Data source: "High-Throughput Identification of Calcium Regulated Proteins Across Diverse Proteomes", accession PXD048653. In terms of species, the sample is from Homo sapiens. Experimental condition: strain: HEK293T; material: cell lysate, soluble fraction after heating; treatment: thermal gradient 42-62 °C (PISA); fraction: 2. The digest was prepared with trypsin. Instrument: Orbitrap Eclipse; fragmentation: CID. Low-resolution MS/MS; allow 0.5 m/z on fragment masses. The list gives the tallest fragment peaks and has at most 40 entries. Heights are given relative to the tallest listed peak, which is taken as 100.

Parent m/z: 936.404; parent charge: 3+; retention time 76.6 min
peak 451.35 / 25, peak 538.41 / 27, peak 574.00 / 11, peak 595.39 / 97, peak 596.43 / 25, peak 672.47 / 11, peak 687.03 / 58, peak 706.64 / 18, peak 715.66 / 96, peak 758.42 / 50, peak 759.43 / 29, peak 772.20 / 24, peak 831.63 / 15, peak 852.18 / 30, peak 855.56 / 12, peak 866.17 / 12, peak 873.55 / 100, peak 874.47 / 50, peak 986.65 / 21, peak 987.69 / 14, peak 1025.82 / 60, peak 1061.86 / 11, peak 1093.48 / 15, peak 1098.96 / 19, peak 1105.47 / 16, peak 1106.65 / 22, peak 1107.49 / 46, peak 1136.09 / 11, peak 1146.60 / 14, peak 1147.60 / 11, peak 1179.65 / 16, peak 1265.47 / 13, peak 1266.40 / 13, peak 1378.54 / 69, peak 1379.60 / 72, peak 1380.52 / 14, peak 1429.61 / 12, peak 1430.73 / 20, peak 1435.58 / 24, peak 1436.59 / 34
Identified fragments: y1 451.35, y2 538.41, y7 2+ 574.00, y3 595.39, y3 isotope 596.43, y9 2+ 687.03, y10 2+ 715.66, y4 758.42, y4 isotope 759.43, y11 2+ 772.20, b13 2+ 831.63, y12 2+ 852.18, y5-H2O 855.56, y5 873.55, y5 isotope 874.47, y6 986.65, y6 isotope 987.69, b16 2+ 1025.82, b8 1105.47, y7 1146.60, y7 isotope 1147.60, b9 1265.47, b9 isotope 1266.40, b10 1378.54, b10 isotope 1379.60, y10 1429.61, b11 1435.58
Call: WFHNAC[Carbamidomethyl]C[Carbamidomethyl]EC[Carbamidomethyl]IGPEC[Carbamidomethyl]IDYGSK[TMTpro]
Posterior probability: 99%
Modifications: carbamidomethylation on C6, carbamidomethylation on C7, carbamidomethylation on C9, carbamidomethylation on C14 and a TMTpro tag on K20; Molecular formula: C114[13C]7H176N30[15N]2O37S4; Monoisotopic mass: 2806.1933 Da; Protein: Twisted gastrulation protein homolog 1 (TWSG1, Q9GZX9); Position in protein: 195-214; Measured neutral mass: 2806.190 Da